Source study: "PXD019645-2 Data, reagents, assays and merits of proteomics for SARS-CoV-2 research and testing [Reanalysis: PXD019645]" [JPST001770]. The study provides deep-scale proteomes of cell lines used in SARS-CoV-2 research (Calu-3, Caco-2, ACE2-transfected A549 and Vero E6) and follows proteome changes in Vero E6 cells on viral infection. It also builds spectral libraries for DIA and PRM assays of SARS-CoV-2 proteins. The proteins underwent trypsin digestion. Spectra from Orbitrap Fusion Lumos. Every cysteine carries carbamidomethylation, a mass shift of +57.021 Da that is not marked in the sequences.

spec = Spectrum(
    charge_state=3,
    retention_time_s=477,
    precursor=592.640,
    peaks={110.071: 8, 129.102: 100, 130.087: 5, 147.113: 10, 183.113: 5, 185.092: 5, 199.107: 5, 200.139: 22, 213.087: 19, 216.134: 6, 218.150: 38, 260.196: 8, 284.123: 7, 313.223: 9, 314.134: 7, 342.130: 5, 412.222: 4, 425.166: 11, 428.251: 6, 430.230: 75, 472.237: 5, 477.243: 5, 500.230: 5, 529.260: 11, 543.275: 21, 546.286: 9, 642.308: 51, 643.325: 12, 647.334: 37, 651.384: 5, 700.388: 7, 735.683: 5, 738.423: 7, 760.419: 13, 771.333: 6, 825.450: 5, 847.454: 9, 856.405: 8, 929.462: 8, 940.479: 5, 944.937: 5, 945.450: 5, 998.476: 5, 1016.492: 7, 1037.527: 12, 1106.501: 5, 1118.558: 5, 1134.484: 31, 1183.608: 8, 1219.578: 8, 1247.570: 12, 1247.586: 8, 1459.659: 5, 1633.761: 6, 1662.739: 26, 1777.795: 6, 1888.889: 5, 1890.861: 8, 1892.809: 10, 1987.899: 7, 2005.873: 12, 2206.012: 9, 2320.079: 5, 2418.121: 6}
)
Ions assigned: 129.102: y1-H2O | 130.087: y1-NH3 | 147.113: y1 | 260.196: y2 | 500.230: b9-NH3²⁺ | 529.260: y5-NH3 | 546.286: y5 | 647.334: y6 | 700.388: b6 | 760.419: y7 | 847.454: y8 | 929.462: b8 | 945.450: y9-NH3 | 998.476: b9-H2O | 1016.492: b9
Rank 1: KVTELENDSLTNGDLK
How sure: 0.90
Monoisotopic mass: 1774.8949 Da; Matched intensity: 30%; Order not shown by the fragments: K1-E6, N7-D8, N12-D14